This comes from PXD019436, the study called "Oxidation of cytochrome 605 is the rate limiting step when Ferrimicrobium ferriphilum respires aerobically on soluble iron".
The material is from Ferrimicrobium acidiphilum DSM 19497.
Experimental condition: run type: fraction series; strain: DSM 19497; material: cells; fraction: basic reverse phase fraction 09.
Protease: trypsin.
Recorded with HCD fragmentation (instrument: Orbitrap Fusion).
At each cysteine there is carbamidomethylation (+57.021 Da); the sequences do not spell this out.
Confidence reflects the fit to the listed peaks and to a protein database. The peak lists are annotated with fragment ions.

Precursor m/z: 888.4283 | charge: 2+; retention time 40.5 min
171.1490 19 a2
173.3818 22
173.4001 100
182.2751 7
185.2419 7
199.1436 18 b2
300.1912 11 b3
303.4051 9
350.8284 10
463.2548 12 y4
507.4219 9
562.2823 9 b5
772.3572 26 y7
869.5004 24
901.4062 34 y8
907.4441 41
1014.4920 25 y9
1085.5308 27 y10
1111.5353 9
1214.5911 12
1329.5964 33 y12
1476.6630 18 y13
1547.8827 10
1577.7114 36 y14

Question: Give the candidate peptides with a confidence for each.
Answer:
  VVTFDEAIEGDHPLSF | high, 99%